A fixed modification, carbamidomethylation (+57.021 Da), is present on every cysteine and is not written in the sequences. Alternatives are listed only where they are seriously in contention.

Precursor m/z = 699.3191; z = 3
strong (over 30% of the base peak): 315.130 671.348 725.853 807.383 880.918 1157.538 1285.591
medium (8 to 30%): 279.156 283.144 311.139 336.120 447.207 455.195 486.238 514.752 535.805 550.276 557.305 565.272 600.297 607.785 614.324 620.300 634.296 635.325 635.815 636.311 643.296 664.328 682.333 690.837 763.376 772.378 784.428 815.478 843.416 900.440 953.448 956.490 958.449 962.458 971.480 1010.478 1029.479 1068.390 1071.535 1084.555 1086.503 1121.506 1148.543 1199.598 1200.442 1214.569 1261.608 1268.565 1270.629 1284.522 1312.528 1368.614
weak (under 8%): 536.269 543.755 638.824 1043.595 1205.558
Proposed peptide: GDYFYSSPEMLLGGPVDAR with a sodium ion in place of a proton (+21.982 Da) (unlocalised), 90%
Measured neutral mass: 2094.935 Da
Annotated peaks: 671.348 -> y7, 807.383 -> y15^2, 725.853 -> y14^2, 880.918 -> y16^2, 784.428 -> y8, 1312.528 -> b11, 336.120 -> b3, 614.324 -> y6, 1068.390 -> b9, 279.156 -> y5^2, 557.305 -> y5, 682.333 -> y13^2, 953.448 -> y17-H2O^2, 962.458 -> y17^2, 1284.522 -> a11, 638.824 -> y12^2

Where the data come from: Biological source: Myxococcus xanthus DK 1622. Experimental condition: strain: DK1622 background; material: cells. The peptides result from digestion with trypsin. Fragmentation: HCD; instrument: Orbitrap Exploris 480.